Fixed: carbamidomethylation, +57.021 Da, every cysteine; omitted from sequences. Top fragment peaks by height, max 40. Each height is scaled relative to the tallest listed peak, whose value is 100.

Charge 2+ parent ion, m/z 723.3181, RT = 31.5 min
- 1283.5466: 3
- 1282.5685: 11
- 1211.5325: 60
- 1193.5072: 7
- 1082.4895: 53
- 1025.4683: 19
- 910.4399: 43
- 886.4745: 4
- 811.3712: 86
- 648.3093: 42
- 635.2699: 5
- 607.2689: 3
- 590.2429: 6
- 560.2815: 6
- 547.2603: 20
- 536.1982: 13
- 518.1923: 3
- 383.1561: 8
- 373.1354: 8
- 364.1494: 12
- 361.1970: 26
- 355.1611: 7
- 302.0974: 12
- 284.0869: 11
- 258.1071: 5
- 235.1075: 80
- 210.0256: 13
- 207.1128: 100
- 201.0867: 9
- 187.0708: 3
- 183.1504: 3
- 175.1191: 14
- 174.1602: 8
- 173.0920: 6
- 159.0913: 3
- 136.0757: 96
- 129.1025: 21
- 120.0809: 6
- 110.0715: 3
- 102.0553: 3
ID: YAEGDVYTGEWR (almost certain, 99%)
Formula: C65H88N16O22
Calculated monoisotopic mass: 1444.6259 Da
Precursor mass error: -2.9 ppm
Share of listed intensity explained: 89%
Cleavages seen: 10 of 11
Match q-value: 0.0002
Protein: Membrane occupation and recognition nexus protein MORN1 (BN1205_094520, A0A0F7VBC6)
Residues: 116-127
Taxon: Toxoplasma gondii
Fragment assignments: immonium E at 102.0553, immonium Y at 136.0757, immonium W at 159.0913, int. AE-CO at 173.0920, y1 at 175.1191, int. EG at 187.0708, int. AE at 201.0867, a2 at 207.1128, b2 at 235.1075, int. AEG at 258.1071, int. EGD-H2O at 284.0869, int. EGD at 302.0974, y2 at 361.1970, b3 at 364.1494, int. AEGD at 373.1354, b5-H2O at 518.1923, b5 at 536.1982, y4 at 547.2603, a6 at 607.2689, b6 at 635.2699, y5 at 648.3093, y6 at 811.3712, y7 at 910.4399, y8 at 1025.4683, y9 at 1082.4895, y10 at 1211.5325, y11 at 1282.5685

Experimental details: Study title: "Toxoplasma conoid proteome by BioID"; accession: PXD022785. Source organism: Toxoplasma gondii RH. Conditions of this sample: strain: RH Δku80 TATi; material: tachyzoites; treatment: biotin; dose: 150 µM; time: 24 h; medium: ED1 medium in human foreskin fibroblasts; extract: streptavidin pulldown. The protease used was trypsin. Spectra were acquired on Q Exactive.